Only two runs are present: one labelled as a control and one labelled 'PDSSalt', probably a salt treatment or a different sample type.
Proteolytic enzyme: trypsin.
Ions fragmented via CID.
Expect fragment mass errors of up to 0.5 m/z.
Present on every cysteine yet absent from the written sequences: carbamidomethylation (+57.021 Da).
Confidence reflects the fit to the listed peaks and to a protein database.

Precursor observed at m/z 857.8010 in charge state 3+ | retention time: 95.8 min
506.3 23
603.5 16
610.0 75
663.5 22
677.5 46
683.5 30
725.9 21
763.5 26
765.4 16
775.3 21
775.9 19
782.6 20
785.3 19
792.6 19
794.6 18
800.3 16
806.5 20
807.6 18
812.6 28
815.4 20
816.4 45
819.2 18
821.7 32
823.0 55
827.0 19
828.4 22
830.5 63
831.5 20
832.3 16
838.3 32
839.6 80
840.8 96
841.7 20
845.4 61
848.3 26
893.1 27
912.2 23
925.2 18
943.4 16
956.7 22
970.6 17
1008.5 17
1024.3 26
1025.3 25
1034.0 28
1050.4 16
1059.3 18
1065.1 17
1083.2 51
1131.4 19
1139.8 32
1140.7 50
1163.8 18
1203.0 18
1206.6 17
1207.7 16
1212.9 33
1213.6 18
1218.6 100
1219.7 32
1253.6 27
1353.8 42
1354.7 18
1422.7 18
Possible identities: {"LYEGKEPIEFFPIFQNLVIFK": "99%"}
Elemental formula: C128H187N25O31 | Error: -0.5 ppm | Explained intensity: 33% | Bonds covered: 9 of 20 | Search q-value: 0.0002 | Observed mass: 2570.381 Da | Order not shown by the fragments: L1-I8, E9-F10, F14-L17
Fragment assignments:
506.3 y_4
1008.5 y_8
1218.6 y_10
610.0 y_10²⁺
683.5 y_11²⁺
821.7 y_13²⁺
1206.6 b_10
1353.8 b_11
677.5 b_11²⁺
725.9 b_12²⁺
782.6 b_13²⁺
1034.0 b_17²⁺
1083.2 b_18²⁺
1139.8 b_19²⁺
1213.6 b_20²⁺
1207.7 b_10 M+1
1219.7 y_10 M+1
1354.7 b_11 M+1